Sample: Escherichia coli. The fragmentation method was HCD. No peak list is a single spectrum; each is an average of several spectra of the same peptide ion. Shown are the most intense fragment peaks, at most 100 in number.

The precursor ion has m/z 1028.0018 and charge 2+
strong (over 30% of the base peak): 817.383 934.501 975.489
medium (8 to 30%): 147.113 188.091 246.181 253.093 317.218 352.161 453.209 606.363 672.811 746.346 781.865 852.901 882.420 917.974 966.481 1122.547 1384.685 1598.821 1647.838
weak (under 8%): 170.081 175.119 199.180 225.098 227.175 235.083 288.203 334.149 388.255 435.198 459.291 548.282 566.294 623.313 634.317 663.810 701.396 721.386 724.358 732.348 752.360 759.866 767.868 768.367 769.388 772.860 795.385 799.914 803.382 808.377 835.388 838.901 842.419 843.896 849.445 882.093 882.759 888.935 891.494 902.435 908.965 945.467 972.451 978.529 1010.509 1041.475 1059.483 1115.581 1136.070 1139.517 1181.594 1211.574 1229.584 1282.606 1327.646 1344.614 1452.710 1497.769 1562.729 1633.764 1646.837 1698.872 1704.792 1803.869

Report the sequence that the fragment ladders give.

Converting the precursor at m/z 1028.0018 (2+) to neutral mass gives 2053.989 Da.

Reading the y ions from the C-terminus, with water plus a proton (19.018) as the start:
y1 147.113: +128.095 = K
y2 246.181: +99.068 = V
y3 317.218: +71.037 = A
y4 388.255: +71.037 = A
y5 459.291: +71.036 = A
y6 606.363: +147.072 = F
y7 721.386: +115.023 = D
y9 891.494: +170.108 = maybe A + V, or G + L/I; order not shown
y10 978.529: +87.035 = S
y11 1115.581: +137.052 = H
Subtracting the last y ion from MH+: 939.42 = a gap (residues unknown)

b-ion ladder, read starting at the N-terminus, from a single proton (1.007):
b2 253.093: +252.086 = maybe D + H; order not shown
b3 352.161: +99.068 = V
b4 453.209: +101.048 = T
b5 566.294: +113.085 = L/I
b6 623.313: +57.019 = G
b7 752.360: +129.047 = E

Given the precursor mass, the b ion at 752.360 and the y ion at 1115.581 break bonds that are 188.06 apart: maybe G + M, or S + T; order not shown

Result: <gap 252.086>VTLGE<gap 188.06>HS<gap 170.108>DFAAAVK, incomplete where a mass is shown. L stands for leucine or isoleucine, which have the same mass.

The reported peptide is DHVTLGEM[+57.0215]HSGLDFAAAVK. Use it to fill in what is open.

252.086 = DH (calculated 252.086)
188.06 = M[+57.0215] (calculated 188.062)
170.108 = GL (calculated 170.106)
The peptide's calculated mass is 2053.989 Da.

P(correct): 95%
Identified fragments: 147.113 = y1, 225.098 = a2, 235.083 = b2-H2O, 246.181 = y2, 253.093 = b2, 317.218 = y3, 334.149 = b3-H2O, 352.161 = b3, 388.255 = y4, 435.198 = b4-H2O, 453.209 = b4, 459.291 = y5, 548.282 = b5-H2O, 566.294 = b5, 606.363 = y6, 623.313 = b6, 721.386 = y7, 724.358 = a7, 752.360 = b7, 891.494 = y9, 978.529 = y10, 1115.581 = y11